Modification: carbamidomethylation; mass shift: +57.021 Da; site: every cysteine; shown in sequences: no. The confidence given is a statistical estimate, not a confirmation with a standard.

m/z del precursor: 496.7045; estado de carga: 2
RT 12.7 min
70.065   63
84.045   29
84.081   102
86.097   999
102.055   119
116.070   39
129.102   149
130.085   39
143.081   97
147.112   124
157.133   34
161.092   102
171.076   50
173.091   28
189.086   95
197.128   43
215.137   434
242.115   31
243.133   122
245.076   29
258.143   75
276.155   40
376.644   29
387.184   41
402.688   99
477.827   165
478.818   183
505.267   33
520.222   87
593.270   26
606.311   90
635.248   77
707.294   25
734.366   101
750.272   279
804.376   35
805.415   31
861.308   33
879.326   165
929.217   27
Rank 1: LEDDDEEK 99%
Modifications: none
Chemical formula: C39H61N9O21
Theoretical neutral mass: 991.3982 Da
Precursor mass error: -3.8 ppm
Share of listed intensity explained: 67%
Protein: Nucleolar protein 56 (NOP56, Q12460)
Protein's organism: Saccharomyces cerevisiae
Fragment ions: {"y1 +K": 147.112, "y2 +E": 276.155, "y4 +DE": 520.222, "y5 +D": 635.248, "y6 +D": 750.272, "y7 +E": 879.326, "b2 +LE": 243.133, "y1-H2O": 129.102, "y1-NH3": 130.085, "y2-H2O": 258.143, "y3-H2O": 387.184, "y7-H2O": 861.308, "a2": 215.137, "internal-ED": 245.076, "Imm-E-H2O": 84.045, "Imm-K-NH3": 84.081, "Imm-L/I": 86.097, "Imm-E": 102.055}

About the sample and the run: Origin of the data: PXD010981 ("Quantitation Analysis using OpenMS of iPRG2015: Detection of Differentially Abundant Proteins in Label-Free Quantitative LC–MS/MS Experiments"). Sample origin: Saccharomyces cerevisiae. enzyme=trypsin. MS2 spectra: HCD, acquired on Q Exactive.